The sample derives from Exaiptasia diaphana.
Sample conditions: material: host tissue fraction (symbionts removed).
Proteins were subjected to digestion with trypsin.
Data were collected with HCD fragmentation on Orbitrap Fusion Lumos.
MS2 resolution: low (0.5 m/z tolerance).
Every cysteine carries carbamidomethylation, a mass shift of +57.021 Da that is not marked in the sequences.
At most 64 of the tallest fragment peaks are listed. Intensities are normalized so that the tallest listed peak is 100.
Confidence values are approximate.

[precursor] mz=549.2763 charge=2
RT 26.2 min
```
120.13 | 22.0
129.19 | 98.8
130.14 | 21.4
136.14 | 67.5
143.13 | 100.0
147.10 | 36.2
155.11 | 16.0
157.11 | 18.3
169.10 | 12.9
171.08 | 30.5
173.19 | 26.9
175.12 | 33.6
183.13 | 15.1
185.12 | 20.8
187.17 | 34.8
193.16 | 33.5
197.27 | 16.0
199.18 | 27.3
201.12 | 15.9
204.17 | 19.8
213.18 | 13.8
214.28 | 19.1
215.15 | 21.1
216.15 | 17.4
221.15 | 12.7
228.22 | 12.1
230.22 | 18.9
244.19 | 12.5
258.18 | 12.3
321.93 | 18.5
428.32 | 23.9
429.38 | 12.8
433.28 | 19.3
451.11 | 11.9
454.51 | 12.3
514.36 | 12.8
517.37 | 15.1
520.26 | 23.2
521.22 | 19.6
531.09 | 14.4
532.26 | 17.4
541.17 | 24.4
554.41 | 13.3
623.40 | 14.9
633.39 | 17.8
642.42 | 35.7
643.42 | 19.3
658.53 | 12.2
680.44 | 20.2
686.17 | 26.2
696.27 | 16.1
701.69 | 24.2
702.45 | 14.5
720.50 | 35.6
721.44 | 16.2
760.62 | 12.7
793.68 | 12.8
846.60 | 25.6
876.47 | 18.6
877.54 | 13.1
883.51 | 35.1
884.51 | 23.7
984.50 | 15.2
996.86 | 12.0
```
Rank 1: LTYSLSGGDGK (confidence 0.99)
Mods: none
Elemental formula: C47H76N12O18
Theoretical neutral mass: 1096.5401 Da
Mass error: -1.8 ppm
Bond coverage: 8 of 10
Source protein: Uncharacterized protein (A0A913X7I8)
Neutral mass: 1096.538 Da
Explained peaks:
- y1-H2O+, 129.19
- Imm-Y, 136.14
- y1+, 147.10
- a2+, 187.17
- y2+, 204.17
- b2+, 215.15
- y5+, 433.28
- y6+, 520.26
- y7+, 633.39
- y8+, 720.50
- y8+ isotope, 721.44
- b9-H2O+, 876.47
- b9-H2O+ isotope, 877.54
- y9+, 883.51
- y9+ isotope, 884.51
- y10+, 984.50